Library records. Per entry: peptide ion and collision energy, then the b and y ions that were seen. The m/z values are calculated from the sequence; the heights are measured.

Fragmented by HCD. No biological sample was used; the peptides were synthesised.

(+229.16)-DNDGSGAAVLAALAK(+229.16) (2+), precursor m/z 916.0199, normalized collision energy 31
-----
345.197 28 "b1"
376.276 71 "y1"
447.313 57 "y2"
560.397 33 "y3"
574.267 100 "b3"
631.289 7 "b4"
631.434 30 "y4"
702.471 28 "y5"
718.320 11 "b5"
775.342 8 "b6"
815.555 27 "y6"
846.379 15 "b7"
914.624 10 "y7"
917.416 23 "b8"
985.661 8 "y8"
1016.485 20 "b9"
1056.698 2 "y9"
1113.719 4 "y10"
1129.569 10 "b10"
1200.606 8 "b11"
1257.773 14 "y12"
1271.643 6 "b12"
1372.800 1 "y13"
1384.727 3 "b13"
1455.764 1 "b14"
-----

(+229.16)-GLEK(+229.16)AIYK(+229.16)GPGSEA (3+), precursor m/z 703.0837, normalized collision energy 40
-----
287.192 28 "b1"
400.276 33 "b2"
443.792 41 "b4++"
460.204 39 "y5"
479.310 100 "b5++"
517.225 44 "y6"
529.318 51 "b3"
535.852 69 "b6++"
617.384 33 "b7++"
789.966 14 "y11++"
796.013 16 "b8++"
824.524 14 "b9++"
854.488 9 "y12++"
874.483 44 "y7"
886.576 19 "b4"
957.613 36 "b5"
1037.547 39 "y8"
1070.697 18 "b6"
1150.631 13 "y9"
1221.668 17 "y10"
1233.761 11 "b7"
-----

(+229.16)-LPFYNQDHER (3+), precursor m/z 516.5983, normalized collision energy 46
-----
175.119 36 "y1"
221.114 2 "y3++"
304.162 9 "y2"
343.254 100 "b1"
440.307 14 "b2"
441.220 23 "y3"
556.247 4 "y4"
587.375 21 "b3"
684.306 2 "y5"
798.349 3 "y6"
-----

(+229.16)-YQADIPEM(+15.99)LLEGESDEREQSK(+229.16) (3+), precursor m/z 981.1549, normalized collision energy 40
-----
376.276 29 "y1"
393.234 23 "b1"
438.759 6 "y5++"
463.308 11 "y2"
503.280 23 "y6++"
521.292 20 "b2"
560.793 1 "y7++"
591.366 7 "y3"
592.329 8 "b3"
604.309 3 "y8++"
697.341 5 "y10++"
707.356 100 "b4"
720.409 8 "y4"
761.863 2 "y11++"
820.440 34 "b5"
874.947 2 "y13++"
876.510 3 "y5"
917.493 4 "b6"
1005.553 12 "y6"
1046.536 7 "b7"
1207.612 2 "y8"
1393.676 6 "y10"
1522.718 3 "y11"
1635.802 2 "y12"
-----

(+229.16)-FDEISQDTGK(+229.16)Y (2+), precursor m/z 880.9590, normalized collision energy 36
-----
182.081 4 "y1"
377.239 24 "b1"
492.266 94 "b2"
539.339 14 "y2"
596.361 30 "y3"
621.308 100 "b3"
697.408 74 "y4"
734.392 48 "b4"
790.422 22 "b10++"
812.435 30 "y5"
821.424 24 "b5"
940.494 14 "y6"
949.483 16 "b6"
1027.526 60 "y7"
1064.510 76 "b7"
1140.610 18 "y8"
1165.557 12 "b8"
1222.579 10 "b9"
1269.652 24 "y9"
1384.679 18 "y10"
-----

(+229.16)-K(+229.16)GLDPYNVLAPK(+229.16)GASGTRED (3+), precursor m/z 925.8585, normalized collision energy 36
-----
322.728 1 "b2++"
379.270 3 "b3++"
419.188 1 "y3"
436.784 100 "b4++"
485.310 4 "b5++"
566.842 10 "b6++"
577.258 2 "y5"
587.428 11 "b1"
623.863 58 "b7++"
644.450 4 "b2"
664.290 2 "y6"
673.398 21 "b8++"
715.894 4 "y12++"
729.940 7 "b9++"
735.327 1 "y7"
757.534 5 "b3"
765.458 5 "b10++"
792.348 6 "y8"
822.449 2 "y14++"
872.561 61 "b4"
952.507 13 "y16++"
1246.659 19 "y10"
1317.696 10 "y11"
1345.788 2 "b8"
1430.780 4 "y12"
1458.872 2 "b9"
1529.909 2 "b10"
1904.007 1 "y16"
-----

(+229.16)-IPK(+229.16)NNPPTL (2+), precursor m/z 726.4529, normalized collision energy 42
-----
132.102 1 "y1"
233.150 13 "y2"
330.202 41 "y3"
343.254 98 "b1"
427.255 92 "y4"
440.307 3 "b2"
456.308 25 "b4++"
513.329 100 "b5++"
561.855 21 "b6++"
610.382 1 "b7++"
660.906 2 "b8++"
797.565 2 "b3"
911.608 6 "b4"
1012.599 1 "y7"
1025.651 9 "b5"
1109.652 14 "y8"
-----